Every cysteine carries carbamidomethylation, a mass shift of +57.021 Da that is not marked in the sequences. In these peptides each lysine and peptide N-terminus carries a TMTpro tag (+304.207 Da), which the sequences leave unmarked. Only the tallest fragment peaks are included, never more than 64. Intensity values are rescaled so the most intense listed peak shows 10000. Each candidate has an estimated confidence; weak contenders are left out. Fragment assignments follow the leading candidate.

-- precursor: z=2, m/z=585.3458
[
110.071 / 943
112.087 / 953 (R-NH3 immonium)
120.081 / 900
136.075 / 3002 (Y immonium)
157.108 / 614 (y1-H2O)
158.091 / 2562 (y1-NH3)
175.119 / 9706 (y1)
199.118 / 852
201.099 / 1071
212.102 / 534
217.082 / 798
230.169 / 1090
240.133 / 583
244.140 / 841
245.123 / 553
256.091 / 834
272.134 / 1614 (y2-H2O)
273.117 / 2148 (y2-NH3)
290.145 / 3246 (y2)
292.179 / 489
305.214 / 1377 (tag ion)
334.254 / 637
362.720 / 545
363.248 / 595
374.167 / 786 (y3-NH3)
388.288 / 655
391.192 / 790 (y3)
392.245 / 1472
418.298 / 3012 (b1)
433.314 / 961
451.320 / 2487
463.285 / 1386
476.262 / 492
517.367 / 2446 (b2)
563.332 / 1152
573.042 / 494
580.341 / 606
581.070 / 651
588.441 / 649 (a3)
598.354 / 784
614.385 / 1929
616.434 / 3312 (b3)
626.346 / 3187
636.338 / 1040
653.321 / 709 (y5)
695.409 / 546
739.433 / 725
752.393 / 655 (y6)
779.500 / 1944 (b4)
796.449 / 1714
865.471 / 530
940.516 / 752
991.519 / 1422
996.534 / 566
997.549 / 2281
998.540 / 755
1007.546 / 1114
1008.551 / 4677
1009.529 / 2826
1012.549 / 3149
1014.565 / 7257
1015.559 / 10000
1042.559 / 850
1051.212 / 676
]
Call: IVVYTDR [very high]
Modifications: only the fixed ones
Molecular formula: C47[13C]7H89N11[15N]2O15
Mass error: -0.5 ppm
Bonds covered: 6 of 6
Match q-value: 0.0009
Source protein: Myelin protein P0 (MPZ, P25189)
Position in protein: 30-36

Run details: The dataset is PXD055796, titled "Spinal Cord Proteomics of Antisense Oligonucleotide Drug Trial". Sample from Homo sapiens. Conditions of this sample: run type: fraction series; material: spinal cord tissue; extract: high-pH reversed-phase peptide fraction; fraction: 87. The protease here was trypsin. Run on Orbitrap Astral, fragmented with HCD.